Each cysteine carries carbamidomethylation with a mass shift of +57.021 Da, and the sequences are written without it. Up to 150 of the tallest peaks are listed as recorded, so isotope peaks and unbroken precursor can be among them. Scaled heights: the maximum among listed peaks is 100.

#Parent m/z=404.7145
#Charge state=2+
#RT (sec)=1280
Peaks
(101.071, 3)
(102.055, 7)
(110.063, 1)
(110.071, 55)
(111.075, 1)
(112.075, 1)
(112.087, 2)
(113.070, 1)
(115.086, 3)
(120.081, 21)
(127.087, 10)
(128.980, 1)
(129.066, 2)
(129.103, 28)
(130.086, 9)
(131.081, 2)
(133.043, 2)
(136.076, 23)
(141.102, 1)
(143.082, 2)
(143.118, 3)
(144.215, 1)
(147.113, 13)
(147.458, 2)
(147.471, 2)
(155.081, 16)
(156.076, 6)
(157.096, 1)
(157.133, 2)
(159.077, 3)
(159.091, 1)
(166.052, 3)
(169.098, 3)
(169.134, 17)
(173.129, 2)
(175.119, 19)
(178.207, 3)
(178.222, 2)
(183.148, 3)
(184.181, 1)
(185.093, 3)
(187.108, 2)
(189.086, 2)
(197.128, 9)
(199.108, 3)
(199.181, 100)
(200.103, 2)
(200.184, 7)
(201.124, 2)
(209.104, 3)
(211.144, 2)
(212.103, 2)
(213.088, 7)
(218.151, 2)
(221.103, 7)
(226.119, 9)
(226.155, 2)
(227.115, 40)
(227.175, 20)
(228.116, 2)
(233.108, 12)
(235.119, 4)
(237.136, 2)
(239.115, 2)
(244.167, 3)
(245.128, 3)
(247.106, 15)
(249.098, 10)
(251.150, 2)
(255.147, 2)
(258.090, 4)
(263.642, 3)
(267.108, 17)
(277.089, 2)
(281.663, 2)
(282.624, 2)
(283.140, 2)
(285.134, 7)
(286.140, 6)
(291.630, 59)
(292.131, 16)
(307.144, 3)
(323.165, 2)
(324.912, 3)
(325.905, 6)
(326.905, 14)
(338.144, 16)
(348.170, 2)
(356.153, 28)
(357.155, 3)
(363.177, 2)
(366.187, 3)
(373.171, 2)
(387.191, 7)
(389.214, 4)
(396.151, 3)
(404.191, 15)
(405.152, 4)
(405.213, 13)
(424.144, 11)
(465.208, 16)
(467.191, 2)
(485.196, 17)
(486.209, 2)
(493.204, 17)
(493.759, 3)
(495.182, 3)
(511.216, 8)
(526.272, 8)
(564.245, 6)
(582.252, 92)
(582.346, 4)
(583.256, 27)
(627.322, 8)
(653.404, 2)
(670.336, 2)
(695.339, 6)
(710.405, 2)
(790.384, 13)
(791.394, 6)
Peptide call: ILPEEHA
Confidence: 99%
Other candidates: none close
Error: +2.2 ppm
Intensity explained: 53%
Bonds covered: 5 of 6
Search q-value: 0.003
Neutral mass: 807.414 Da
Cleavage: one end was not made by the enzyme
Order not shown by the fragments: H6-A7
Peak annotations:
| m/z | ion |
|---|---|
| 227.115 | y2 |
| 356.153 | y3 |
| 485.196 | y4 |
| 582.252 | y5 |
| 291.630 | y5^2 |
| 695.339 | y6 |
| 348.170 | y6^2 |
| 227.175 | b2 |
| 209.104 | y2-18 |
| 338.144 | y3-18 |
| 467.191 | y4-18 |
| 564.245 | y5-18 |
| 282.624 | y5-18^2 |
| 199.181 | a2 |
| 183.148 | int LP-28 |
| 211.144 | int LP |
| 239.115 | int EH-28 |
| 249.098 | int EH-18 |
| 267.108 | int EH |
| 396.151 | int EEH |
| 493.204 | int PEEH |
| 102.055 | immonium E |
| 110.071 | immonium H |
| 111.075 | immonium H M+1 |
| 200.184 | a2 M+1 |
| 228.116 | y2 M+1 |
| 292.131 | y5^2 M+1 |
| 357.155 | y3 M+1 |
| 583.256 | y5 M+1 |

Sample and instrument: Experimental condition: run type: standard; material: synthetic tryptic peptide pool. Peptides were fragmented with HCD and the spectra were recorded on Orbitrap Fusion ETD. The sample consists of synthetic peptides.